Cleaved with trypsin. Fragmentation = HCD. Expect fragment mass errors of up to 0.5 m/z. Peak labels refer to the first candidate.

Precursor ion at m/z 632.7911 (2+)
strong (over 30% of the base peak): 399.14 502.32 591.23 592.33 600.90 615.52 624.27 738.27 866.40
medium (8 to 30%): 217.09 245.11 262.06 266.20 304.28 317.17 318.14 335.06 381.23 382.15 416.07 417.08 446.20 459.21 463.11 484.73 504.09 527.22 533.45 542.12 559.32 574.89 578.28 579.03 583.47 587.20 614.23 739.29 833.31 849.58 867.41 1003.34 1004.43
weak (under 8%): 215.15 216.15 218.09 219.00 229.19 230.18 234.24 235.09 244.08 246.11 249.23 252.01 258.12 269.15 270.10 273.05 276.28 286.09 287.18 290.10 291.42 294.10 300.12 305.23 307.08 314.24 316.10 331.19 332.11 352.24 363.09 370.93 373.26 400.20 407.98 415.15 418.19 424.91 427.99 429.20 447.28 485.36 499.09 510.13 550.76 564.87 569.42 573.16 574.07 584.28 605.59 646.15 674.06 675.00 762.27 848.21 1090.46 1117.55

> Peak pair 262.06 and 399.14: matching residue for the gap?
For a gap of 137.08, the match is histidine (H), with residue mass 137.06.

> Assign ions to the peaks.
244.08 is b2-H2O | 245.11 is b2-NH3 | 262.06 is b2 | 286.09 is y2-H2O | 304.28 is y2 | 381.23 is b3-H2O or b6^2 | 382.15 is b3-NH3 | 399.14 is b3 | 499.09 is a4 | 502.32 is y8^2 | 504.09 is y4 | 510.13 is b4-NH3 | 527.22 is b4 | 559.32 is y9^2 | 573.16 is y5-H2O | 591.23 is y5 | 738.27 is y6 | 739.29 is y6 iso1 | 848.21 is b7 | 866.40 is y7 | 867.41 is y7 iso1 | 1003.34 is y8 | 1004.43 is y8 iso1 | 1090.46 is b9 | 1117.55 is y9

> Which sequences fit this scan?
M[+15.9949]NHQFSSLER, probability 99%

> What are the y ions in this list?
y2, y4, y5, y6, y7, y8 and y9.

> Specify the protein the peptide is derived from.
Aerobic glycerol-3-phosphate dehydrogenase (glpD, P18158), residues 2 to 11.

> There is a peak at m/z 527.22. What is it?
Peak at m/z 527.22, assigned b4: the first 4 residues (MNHQ), charge 1+.

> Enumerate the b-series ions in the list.
b2, b3, b4, b7 and b9.